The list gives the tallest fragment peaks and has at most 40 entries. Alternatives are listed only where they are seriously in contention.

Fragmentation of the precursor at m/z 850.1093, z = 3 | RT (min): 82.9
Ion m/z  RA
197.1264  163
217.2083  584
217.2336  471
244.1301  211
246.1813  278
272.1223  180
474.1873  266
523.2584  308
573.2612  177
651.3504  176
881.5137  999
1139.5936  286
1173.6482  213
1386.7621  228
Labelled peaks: 246.1813 -> y2 +VK, 881.5137 -> y7, 272.1223 -> b3 +DGV, 474.1873 -> b5 +SD, 573.2612 -> b6 +V, 244.1301 -> a3, 523.2584 -> internal PVYY
Matches:
* DGVSDVIKASDSTTYKPVYYIVK: 60%
Precursor neutral mass: 2547.306 Da

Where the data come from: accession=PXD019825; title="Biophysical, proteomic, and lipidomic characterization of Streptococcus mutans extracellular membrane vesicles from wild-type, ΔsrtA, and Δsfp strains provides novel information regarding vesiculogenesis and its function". Species of origin: Streptococcus mutans serotype C. Conditions of this sample: material: cytoplasmic membrane; medium: Terleckyj defined medium; genotype: sfp deletion. The proteins underwent trypsin digestion. The spectra were recorded on Q Exactive HF.